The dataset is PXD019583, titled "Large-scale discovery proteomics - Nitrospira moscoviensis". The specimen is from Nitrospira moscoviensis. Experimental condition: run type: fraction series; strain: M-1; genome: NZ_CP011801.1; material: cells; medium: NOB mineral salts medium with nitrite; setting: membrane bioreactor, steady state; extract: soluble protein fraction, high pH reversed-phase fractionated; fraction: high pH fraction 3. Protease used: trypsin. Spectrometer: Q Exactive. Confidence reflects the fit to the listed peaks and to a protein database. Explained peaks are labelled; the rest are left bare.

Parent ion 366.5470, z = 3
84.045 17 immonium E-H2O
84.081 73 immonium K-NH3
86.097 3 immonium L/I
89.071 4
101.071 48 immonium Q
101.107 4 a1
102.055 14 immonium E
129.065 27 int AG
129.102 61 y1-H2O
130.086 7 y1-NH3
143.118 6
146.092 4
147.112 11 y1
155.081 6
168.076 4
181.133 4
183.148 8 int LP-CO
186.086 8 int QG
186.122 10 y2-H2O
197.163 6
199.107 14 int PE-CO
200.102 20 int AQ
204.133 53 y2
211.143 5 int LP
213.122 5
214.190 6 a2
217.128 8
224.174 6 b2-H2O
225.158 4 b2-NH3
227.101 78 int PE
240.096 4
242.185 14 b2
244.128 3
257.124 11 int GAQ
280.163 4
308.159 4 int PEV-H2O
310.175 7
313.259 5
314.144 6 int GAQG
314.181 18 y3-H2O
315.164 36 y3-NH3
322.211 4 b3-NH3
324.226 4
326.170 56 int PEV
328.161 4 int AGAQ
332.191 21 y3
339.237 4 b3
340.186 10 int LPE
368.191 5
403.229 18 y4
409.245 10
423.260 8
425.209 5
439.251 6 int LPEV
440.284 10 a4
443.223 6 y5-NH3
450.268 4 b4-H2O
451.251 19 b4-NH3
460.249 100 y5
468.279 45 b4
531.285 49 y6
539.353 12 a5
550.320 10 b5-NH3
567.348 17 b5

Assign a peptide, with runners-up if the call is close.
KLPEVAGAQGK 99%

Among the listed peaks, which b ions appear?
b2, b3, b4 and b5.